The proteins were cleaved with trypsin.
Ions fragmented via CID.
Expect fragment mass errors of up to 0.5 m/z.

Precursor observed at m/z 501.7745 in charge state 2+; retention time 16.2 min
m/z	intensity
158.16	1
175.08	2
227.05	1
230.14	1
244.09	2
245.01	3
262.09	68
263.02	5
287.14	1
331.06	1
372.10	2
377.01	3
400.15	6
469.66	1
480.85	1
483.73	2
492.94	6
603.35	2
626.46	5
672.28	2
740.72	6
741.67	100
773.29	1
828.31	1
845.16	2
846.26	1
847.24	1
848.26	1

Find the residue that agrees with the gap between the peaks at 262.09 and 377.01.
Spacing 114.92 -> aspartate (D), residue mass 115.03.

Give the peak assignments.
ion	m/z
y1 +R	175.08
y2 +S	262.09
y3 +D	377.01
y5 +PE	603.35
b2 +[+229.1629]-GL	400.15
b4 +PE	626.46
b5 +D	741.67
precursor-18^2+	492.94

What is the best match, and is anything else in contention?
* [+229.1629]-GLPEDSR: highly likely, 95%

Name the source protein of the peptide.
C-type lectin domain family 12 member A (Clec12a, Q504P2, Mus musculus), residues 261 to 267 (shared; other genes: 2).

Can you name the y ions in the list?
y1, y2, y3 and y5.